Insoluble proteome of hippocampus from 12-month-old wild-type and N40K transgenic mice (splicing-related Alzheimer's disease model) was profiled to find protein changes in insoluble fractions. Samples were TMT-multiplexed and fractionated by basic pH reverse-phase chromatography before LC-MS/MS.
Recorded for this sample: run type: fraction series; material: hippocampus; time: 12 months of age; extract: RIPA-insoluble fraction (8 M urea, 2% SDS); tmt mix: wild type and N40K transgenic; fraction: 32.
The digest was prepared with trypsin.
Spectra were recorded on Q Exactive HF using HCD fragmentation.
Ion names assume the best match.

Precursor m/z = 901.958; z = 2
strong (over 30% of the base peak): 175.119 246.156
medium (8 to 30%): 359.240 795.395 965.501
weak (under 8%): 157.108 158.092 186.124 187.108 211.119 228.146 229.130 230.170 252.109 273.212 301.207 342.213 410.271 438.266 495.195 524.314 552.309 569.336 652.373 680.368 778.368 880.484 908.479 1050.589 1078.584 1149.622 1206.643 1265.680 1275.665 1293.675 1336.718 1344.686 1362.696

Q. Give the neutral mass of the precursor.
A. Using (m/z − 1.00728) × 2, the mass is 1801.901 Da.

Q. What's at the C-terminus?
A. Arginine, R.

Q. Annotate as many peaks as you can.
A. {"y1": 175.119, "y2": 246.156, "y3": 359.240, "b1": 301.207, "b2": 438.266, "b3": 552.309, "b4": 680.368, "b5": 795.395, "b6": 908.479, "b7": 965.501, "b8": 1078.584, "b9": 1149.622, "b10": 1206.643, "b11": 1293.675, "y1-H2O": 157.108, "y1-NH3": 158.092, "y2-H2O": 228.146, "y2-NH3": 229.130, "y3-NH3": 342.213, "b5-NH3": 778.368, "b11-H2O": 1275.665, "a1": 273.212, "a2": 410.271, "a3": 524.314, "a4": 652.373, "a6": 880.484, "a8": 1050.589, "a11": 1265.680, "internal HN": 252.109, "internal HNQD": 495.195, "intact tag": 230.170}

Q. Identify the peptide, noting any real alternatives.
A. {"[TMT6plex]-AHNQDLGLAGSC[Trioxidation]LAR": "high"}

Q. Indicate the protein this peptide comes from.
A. Collagen alpha-2(IV) chain (Col4a2, P08122), residues 1521 to 1535.

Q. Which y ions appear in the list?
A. y1, y2 and y3.

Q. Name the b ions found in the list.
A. b1, b2, b3, b4, b5, b6, b7, b8, b9, b10 and b11.